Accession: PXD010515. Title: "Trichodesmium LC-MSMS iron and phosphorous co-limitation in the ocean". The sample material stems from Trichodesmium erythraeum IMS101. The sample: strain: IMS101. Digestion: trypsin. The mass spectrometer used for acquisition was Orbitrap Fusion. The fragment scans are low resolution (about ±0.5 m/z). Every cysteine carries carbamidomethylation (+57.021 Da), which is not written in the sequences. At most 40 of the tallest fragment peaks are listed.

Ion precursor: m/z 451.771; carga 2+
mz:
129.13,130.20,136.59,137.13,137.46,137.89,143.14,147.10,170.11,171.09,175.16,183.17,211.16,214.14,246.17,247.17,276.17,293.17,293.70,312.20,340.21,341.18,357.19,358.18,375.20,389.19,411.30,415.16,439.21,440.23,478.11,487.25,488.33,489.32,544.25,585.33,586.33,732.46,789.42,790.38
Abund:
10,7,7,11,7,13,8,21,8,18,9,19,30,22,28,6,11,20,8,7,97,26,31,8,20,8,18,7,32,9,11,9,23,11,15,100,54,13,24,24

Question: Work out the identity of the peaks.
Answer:
147.10: y1 +K
246.17: y2 +V
375.20: y3 +E
488.33: y4 +L
585.33: y5 +P
293.17: y5^2+
732.46: y6 +F
789.42: y7 +G
171.09: b2 +LG
415.16: b4 +FP
129.13: y1-H2O
357.19: y3-H2O
143.14: a2

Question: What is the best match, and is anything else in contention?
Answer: LGFPLEVK
Chance of being right: 99%